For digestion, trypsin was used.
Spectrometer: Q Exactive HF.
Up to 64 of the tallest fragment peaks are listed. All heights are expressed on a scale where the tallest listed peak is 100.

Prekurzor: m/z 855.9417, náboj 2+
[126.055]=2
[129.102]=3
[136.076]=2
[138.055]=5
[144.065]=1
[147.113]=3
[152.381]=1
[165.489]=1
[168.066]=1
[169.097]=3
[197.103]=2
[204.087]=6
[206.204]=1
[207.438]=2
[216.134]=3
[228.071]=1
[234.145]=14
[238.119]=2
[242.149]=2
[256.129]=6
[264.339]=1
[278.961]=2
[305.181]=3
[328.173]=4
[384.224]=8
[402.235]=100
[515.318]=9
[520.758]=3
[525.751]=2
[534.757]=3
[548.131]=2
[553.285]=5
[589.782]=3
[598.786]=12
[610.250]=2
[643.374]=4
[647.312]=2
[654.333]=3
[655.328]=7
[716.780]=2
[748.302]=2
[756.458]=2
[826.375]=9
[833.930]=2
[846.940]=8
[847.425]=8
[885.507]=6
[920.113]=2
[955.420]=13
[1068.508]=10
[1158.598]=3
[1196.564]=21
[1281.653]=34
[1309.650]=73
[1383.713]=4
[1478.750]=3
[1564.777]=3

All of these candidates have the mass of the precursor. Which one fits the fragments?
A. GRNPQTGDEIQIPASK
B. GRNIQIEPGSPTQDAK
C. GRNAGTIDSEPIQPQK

A: GRNPQTGDEIQIPASK.

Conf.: 99%
Peaks accounted for: 147.113 = y1, 234.145 = y2, 305.181 = y3, 402.235 = y4, 515.318 = y5, 643.374 = y6, 756.458 = y7, 885.507 = y8, 1158.598 = y11, 1383.713 = y13, 328.173 = b3, 553.285 = b5, 654.333 = b6, 826.375 = b8, 955.420 = b9, 1068.508 = b10, 534.757 = b10²⁺, 1196.564 = b11, 598.786 = b11²⁺, 1309.650 = b12, 655.328 = b12²⁺, 1564.777 = b15, 129.102 = y1-H2O, 216.134 = y2-H2O, 384.224 = y4-H2O, 197.103 = b2-NH3, 525.751 = b10-H2O²⁺, 589.782 = b11-H2O²⁺, 1281.653 = a12, 846.940 = parent-H2O²⁺, 847.425 = parent-NH3²⁺, 169.097 = int(PA), 238.119 = int(PAS-H2O), 242.149 = int(IQ), 256.129 = int(PAS)